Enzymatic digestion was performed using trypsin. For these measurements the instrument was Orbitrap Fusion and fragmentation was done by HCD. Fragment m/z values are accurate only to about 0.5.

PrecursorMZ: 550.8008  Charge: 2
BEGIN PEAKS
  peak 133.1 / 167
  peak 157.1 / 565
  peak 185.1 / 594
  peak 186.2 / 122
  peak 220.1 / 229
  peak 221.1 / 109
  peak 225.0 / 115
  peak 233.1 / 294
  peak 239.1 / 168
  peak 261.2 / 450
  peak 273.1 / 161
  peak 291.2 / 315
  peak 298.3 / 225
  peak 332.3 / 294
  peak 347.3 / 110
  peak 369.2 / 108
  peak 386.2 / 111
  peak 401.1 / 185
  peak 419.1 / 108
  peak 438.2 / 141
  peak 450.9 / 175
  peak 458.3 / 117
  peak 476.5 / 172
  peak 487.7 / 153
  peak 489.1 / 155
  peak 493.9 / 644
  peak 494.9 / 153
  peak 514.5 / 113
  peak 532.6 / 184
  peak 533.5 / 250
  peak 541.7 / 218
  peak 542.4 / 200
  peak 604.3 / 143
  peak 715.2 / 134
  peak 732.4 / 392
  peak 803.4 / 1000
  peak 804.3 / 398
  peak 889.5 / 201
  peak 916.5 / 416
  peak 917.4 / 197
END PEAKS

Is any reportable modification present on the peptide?
Nope.

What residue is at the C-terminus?
K (lysine).

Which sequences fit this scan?
ALIAQQEAEK [0.99]

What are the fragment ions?
157.1 a2 | 185.1 b2 | 298.3 b3 | 347.3 y3 | 369.2 b4 | 458.3 y4-H2O | 604.3 y5 | 732.4 y6 | 803.4 y7 | 804.3 y7 M+1 | 916.5 y8 | 917.4 y8 M+1